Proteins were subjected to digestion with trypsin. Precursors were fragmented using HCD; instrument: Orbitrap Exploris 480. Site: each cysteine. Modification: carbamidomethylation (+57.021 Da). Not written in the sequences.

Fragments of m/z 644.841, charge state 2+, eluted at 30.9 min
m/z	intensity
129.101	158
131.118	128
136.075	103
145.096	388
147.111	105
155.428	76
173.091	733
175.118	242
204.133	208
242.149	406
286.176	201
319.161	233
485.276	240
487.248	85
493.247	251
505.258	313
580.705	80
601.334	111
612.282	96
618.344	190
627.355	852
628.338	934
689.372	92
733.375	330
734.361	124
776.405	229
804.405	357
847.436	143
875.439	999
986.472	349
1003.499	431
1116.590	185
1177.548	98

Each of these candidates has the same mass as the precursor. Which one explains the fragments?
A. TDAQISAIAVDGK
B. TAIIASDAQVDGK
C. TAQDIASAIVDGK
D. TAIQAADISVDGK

Best fit: D
The matched b and y ions number 3 for A, 7 for B, 6 for C and 13 for D.

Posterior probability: 0.99
Peaks accounted for:
y_1 147.111
y_2 204.133
y_3 319.161
y_5 505.258
y_6 618.344
y_7 733.375
y_8 804.405
y_9 875.439
y_10 1003.499
y_11 1116.590
b_2 173.091
b_3 286.176
b_5 485.276
y_1-H2O 129.101
y_5-H2O 487.248
y_10-NH3 986.472
y_10-H2O^2 493.247
a_2 145.096
internal IQ 242.149